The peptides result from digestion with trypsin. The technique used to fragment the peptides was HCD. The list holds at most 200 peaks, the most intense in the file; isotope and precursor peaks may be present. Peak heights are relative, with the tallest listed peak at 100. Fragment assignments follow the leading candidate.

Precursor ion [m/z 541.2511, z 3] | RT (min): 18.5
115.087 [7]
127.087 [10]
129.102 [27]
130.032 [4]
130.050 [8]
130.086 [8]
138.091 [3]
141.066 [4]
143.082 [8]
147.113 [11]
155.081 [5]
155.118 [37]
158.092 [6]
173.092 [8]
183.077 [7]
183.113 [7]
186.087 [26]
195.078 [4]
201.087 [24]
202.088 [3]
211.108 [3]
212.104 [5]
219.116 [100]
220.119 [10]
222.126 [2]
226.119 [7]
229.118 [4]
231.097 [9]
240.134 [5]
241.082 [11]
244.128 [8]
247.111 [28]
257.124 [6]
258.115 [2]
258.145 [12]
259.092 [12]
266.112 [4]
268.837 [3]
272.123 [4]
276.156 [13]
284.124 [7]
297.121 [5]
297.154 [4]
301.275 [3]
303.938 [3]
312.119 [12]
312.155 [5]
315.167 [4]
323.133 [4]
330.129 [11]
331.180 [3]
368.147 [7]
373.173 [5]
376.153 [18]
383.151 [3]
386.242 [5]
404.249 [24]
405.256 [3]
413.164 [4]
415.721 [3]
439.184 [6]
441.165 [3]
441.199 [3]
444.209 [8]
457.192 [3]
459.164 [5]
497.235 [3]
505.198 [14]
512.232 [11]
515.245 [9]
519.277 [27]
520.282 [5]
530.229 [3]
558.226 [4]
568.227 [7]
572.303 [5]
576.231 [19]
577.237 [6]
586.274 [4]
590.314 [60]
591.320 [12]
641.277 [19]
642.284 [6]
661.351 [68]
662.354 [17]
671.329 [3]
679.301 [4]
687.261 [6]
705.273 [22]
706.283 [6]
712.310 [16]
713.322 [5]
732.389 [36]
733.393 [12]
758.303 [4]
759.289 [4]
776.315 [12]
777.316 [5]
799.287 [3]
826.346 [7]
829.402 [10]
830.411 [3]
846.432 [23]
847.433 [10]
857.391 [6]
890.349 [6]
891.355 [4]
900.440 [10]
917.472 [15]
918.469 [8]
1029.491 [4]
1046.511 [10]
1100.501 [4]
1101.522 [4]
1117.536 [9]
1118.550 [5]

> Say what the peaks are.
147.113 y1, 276.156 y2, 404.249 y3, 519.277 y4, 590.314 y5, 661.351 y6, 331.180 y6++, 732.389 y7, 846.432 y8, 917.472 y9, 1046.511 y10, 1117.536 y11, 247.111 b2, 376.153 b3, 505.198 b4, 576.231 b5, 705.273 b6, 776.315 b7, 890.349 b8, 129.102 y1-H2O, 130.086 y1-NH3, 258.145 y2-H2O, 386.242 y3-H2O, 572.303 y5-H2O, 829.402 y8-NH3, 900.440 y9-NH3, 1029.491 y10-NH3, 515.245 y10-NH3++, 183.113 b2-CH4SO, 312.155 b3-CH4SO, 441.199 b4-CH4SO, 512.232 b5-CH4SO, 558.226 b5-H2O, 641.277 b6-CH4SO, 687.261 b6-H2O, 712.310 b7-CH4SO, 758.303 b7-H2O, 219.116 a2, 115.087 int AA-CO, 143.082 int AA, 158.092 int AN-CO, 173.092 int EA-CO, 183.077 int EA-H2O, 186.087 int AN, 201.087 int EA, 211.108 int VE-H2O, 229.118 int VE, 231.097 int EE-CO, 241.082 int EE-H2O, 244.128 int DK, 257.124 int ANA, 259.092 int EE, 272.123 int AEA, 312.119 int EEA-H2O, 315.167 int ADK, 330.129 int EEA, 373.173 int DKE, 444.209 int ADKE, 202.088 int EA iso1, 220.119 a2 iso1, 405.256 y3 iso1, 520.282 y4 iso1, 577.237 b5 iso1, 591.320 y5 iso1, 642.284 b6-CH4SO iso1, 662.354 y6 iso1, 706.283 b6 iso1, 733.393 y7 iso1, 777.316 b7 iso1, 830.411 y8-NH3 iso1, 847.433 y8 iso1, 891.355 b8 iso1, 918.469 y9 iso1

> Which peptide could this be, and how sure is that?
M[+15.9949]VEEAEANAAADKEK
Chance of being right: 0.99

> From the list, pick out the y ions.
y1, y2, y3, y4, y5, y6, y7, y8, y9, y10 and y11.

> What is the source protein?
Chaperone protein DnaK (dnaK, G9FI63, Phaeocystis antarctica), residues 509 to 523 (shared; other genes: 1).